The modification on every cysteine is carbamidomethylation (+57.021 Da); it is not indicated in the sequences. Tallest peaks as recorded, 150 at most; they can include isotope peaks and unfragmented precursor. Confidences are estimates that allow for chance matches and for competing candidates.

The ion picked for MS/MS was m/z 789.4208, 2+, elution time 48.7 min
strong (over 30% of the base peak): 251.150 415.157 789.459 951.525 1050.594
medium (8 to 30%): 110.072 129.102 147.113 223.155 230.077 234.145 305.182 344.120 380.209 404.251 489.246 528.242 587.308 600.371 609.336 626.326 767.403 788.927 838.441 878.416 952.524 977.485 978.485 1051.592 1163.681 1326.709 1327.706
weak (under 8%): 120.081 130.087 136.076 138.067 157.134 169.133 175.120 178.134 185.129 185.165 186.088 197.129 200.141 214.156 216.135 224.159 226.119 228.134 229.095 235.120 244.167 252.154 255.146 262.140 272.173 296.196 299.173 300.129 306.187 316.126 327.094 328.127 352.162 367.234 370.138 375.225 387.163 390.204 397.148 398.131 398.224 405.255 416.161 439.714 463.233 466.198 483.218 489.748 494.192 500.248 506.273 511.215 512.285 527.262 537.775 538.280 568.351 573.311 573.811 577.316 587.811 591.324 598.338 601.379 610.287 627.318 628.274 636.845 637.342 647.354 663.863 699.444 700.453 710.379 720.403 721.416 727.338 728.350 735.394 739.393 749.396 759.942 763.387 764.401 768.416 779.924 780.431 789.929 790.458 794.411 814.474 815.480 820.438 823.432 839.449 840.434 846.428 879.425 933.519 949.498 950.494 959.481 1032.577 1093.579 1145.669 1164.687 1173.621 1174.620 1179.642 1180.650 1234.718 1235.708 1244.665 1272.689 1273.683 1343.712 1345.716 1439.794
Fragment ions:
147.113 → y1
262.140 → y2
375.225 → y3
512.285 → y4
609.336 → y5
710.379 → y6
767.403 → y7
838.441 → y8
951.525 → y9
1050.594 → y10
1163.681 → y11
1234.718 → y12
230.077 → b2
344.120 → b3
415.157 → b4
528.242 → b5
129.102 → y1-H2O
130.087 → y1-NH3
591.324 → y5-H2O
749.396 → y7-H2O
820.438 → y8-H2O
933.519 → y9-H2O
1032.577 → y10-H2O
1145.669 → y11-H2O
327.094 → b3-NH3
397.148 → b4-H2O
398.131 → b4-NH3
511.215 → b5-NH3
610.287 → b6-NH3
794.411 → b8-NH3
316.126 → a3
387.163 → a4
500.248 → a5
157.134 → internal AI-CO
185.129 → internal AI
186.088 → internal NA
223.155 → internal HL-CO
229.095 → internal NN
235.120 → internal PH
251.150 → internal HL
299.173 → internal NAI
300.129 → internal NNA
463.233 → internal PHLD
110.072 → imm H
224.159 → internal HL-CO iso1
252.154 → internal HL iso1
416.161 → b4 iso1
839.449 → y8 iso1
952.524 → y9 iso1
1051.592 → y10 iso1
1164.687 → y11 iso1
Sequence: DNNAIVLAGTPHLDK [almost certain]
Modifications: none
Chemical formula: C68H112N20O23
Theoretical neutral mass: 1576.8209 Da
Share of listed intensity explained: 48%
Cleavages seen: 13 of 14
Taxon: Myxococcus xanthus
Measured neutral mass: 1576.827 Da
Residues the ladder does not order: D1-N2

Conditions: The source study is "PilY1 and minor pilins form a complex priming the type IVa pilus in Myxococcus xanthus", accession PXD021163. Sample origin: Myxococcus xanthus DK 1622. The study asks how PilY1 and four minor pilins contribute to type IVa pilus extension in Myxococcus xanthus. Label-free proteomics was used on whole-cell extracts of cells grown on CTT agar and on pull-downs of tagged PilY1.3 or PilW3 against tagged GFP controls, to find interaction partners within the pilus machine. Sample details: strain: DK1622 derivative. Cleaved with trypsin. Instrument: Q Exactive.